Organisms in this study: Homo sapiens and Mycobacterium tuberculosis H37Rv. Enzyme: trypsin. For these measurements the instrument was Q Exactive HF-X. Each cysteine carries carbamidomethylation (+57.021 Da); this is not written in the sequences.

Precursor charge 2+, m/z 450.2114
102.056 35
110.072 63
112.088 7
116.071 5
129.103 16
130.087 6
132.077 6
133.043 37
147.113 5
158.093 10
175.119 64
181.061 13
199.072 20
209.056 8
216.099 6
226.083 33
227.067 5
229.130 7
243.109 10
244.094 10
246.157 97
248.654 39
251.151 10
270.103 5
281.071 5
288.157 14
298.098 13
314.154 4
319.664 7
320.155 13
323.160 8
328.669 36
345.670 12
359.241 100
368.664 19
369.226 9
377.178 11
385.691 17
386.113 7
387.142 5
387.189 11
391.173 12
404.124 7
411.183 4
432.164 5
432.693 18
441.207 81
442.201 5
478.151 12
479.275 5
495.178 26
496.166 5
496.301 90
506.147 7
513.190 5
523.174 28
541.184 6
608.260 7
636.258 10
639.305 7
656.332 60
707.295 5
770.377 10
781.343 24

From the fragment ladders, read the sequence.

The neutral mass is 898.408 Da for the 2+ precursor at m/z 450.2114.

y ions: C-terminus first, starting mass water plus a proton (19.018):
y1 175.119: +156.101 = R
y2 246.157: +71.038 = A
y3 359.241: +113.084 = L/I
y4 496.301: +137.060 = H
y5 656.332: +160.031 = C(+57.02)
y6 770.377: +114.045 = N
Subtract the last y ion from the whole peptide (MH+): 129.04 = E

b series from the N-terminal end, starting value H+ (1.007):
b2 244.094: +243.087 = perhaps D + Q, or E + N, or G + W (order unknown)
b3 404.124: +160.030 = C(+57.02)
b4 541.184: +137.060 = H
The whole peptide (MH+ - H2O) lies 340.22 above the last b ion, matching an unresolved gap

Peptide: ENCHLAR | calculated mass: 898.408 Da. The mass differences alone cannot distinguish L from I.

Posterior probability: 99%
Ions assigned:
102.056 a1
110.072 imm H
112.088 imm R-NH3
133.043 imm C(cam)
158.093 y1-NH3
175.119 y1
216.099 a2
226.083 b2-H2O
227.067 b2-NH3
229.130 y2-NH3
244.094 b2
246.157 y2
248.654 y4^2
251.151 int. HL
270.103 int. CH-CO
298.098 int. CH
320.155 y5-NH3^2
328.669 y5^2
359.241 y3
377.178 y6-NH3^2
385.691 y6^2
386.113 b3-H2O
404.124 b3
411.183 int. CHL
441.207 prec-H2O^2
479.275 y4-NH3
496.301 y4
513.190 a4
523.174 b4-H2O
541.184 b4
636.258 b5-H2O
639.305 y5-NH3
656.332 y5
707.295 b6-H2O
770.377 y6